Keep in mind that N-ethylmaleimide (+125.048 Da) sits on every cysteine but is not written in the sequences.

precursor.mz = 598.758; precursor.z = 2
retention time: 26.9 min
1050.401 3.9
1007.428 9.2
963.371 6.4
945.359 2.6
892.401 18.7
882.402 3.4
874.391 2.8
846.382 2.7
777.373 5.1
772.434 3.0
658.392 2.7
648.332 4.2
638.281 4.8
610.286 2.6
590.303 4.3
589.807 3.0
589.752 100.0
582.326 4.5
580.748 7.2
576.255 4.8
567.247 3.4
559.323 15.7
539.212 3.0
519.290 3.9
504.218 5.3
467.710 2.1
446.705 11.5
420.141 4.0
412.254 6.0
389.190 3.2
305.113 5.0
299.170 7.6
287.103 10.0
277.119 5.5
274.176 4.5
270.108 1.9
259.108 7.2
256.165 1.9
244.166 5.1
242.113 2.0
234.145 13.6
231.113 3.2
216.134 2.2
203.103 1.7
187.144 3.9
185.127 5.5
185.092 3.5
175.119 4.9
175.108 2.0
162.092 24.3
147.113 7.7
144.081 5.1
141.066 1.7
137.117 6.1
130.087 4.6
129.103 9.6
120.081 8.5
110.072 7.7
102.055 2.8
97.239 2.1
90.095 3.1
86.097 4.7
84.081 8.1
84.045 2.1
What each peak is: 147.113 y1 +K, 234.145 y2 +S, 519.290 y4 +RE, 648.332 y5 +E, 777.373 y6 +E, 389.190 y6 2+, 892.401 y7 +D, 446.705 y7 2+, 1007.428 y8 +D, 504.218 y8 2+, 305.113 b2 +[Acetyl]-FD, 420.141 b3 +D, 963.371 b7, 1050.401 b8 +S, 129.103 y1-H2O, 130.087 y1-NH3, 216.134 y2-H2O, 874.391 y7-H2O, 287.103 b2-H2O, 945.359 b7-H2O, 162.092 a1, 277.119 a2, 589.752 precursor-H2O 2+, 84.045 Imm-E-H2O, 84.081 Imm-K-NH3, 102.055 Imm-E, 120.081 Imm-F
Possible peptides:
  [Acetyl]-FDDEERESK (high, 85%)
Mods: acetylation on the N-terminus
Molecular formula: C49H73N13O22
Calculated mass: 1195.4993 Da
Matched intensity: 64%
Bond coverage: 7 of 8
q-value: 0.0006
Protein match: V-type proton ATPase catalytic subunit A isoform 2 (Vha68-2, Q27331)
Protein positions: 7-15
Protein's organism: Drosophila melanogaster
Residues the ladder does not order: R6-E7

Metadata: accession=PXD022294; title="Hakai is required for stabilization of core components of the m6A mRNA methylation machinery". Derived from Drosophila melanogaster. Sample details: strain: S2R+; material: cells; silac mix: Hakai knockdown (heavy) vs lacZ control knockdown (light), forward. Peptides were generated by digestion with trypsin. Mass spectrometer Q Exactive Plus, fragmentation HCD.